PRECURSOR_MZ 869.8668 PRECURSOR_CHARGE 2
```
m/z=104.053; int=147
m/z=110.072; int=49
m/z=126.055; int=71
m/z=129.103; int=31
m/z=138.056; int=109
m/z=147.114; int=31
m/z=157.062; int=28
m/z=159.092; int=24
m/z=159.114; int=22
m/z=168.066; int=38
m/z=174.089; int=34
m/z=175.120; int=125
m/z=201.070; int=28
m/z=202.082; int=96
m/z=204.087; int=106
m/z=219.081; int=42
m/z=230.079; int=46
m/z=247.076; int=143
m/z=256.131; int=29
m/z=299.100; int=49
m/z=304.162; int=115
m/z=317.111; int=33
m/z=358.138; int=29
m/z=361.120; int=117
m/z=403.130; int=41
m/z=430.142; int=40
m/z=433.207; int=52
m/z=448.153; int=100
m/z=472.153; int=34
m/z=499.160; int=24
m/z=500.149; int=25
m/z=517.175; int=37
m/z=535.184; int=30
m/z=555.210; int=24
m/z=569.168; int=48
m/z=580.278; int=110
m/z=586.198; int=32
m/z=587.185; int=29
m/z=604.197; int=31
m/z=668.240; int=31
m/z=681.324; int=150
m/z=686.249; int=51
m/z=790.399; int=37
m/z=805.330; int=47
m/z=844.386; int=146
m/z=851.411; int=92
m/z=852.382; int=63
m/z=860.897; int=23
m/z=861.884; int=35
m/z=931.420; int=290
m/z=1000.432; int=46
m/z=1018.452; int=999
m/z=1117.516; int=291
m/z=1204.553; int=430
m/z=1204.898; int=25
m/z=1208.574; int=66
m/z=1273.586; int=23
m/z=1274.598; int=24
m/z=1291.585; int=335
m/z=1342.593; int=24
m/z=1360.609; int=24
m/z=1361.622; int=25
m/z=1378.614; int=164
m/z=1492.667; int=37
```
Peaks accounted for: 104.05 = imm. M, 174.09 = int NS-28, 175.12 = y(1), 202.08 = int NS, 219.08 = a(2), 230.08 = int DN, 247.08 = b(2), 299.10 = int DNS-18, 304.16 = y(2), 317.11 = int DNS, 361.12 = b(3), 430.14 = b(4)-18, 433.21 = y(3), 448.15 = b(4), 517.18 = b(5)-18, 535.18 = b(5), 580.28 = y(4), 681.32 = y(5), 844.39 = y(6), 931.42 = y(7), 1000.43 = y(8)-18, 1018.45 = y(8), 1117.52 = y(9), 1204.55 = y(10), 1273.59 = y(11)-18, 1274.60 = y(11)-18 13C, 1291.59 = y(11), 1360.61 = y(12)-18, 1361.62 = y(12)-18 13C, 1378.61 = y(12), 1492.67 = y(13)
Proposed sequence: MDNSSSVSSYTFEER (99%)
Formula: C71H107N19O30S
Theoretical neutral mass: 1737.7152 Da
Mass error: +2.2 ppm
Matched intensity: 76%
Bonds covered: 13 of 14
From protein: Probable alcohol acetyltransferase (IMO32, P53219)
Location: 239-253
Taxon: Saccharomyces cerevisiae
Precursor neutral mass: 1737.719 Da
Residues the ladder does not order: M1-D2

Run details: Source organism: Saccharomyces cerevisiae. Sample conditions: material: mitochondria; method: Orbitrap Exploris 480, DDA positive mode. The peptides result from digestion with trypsin.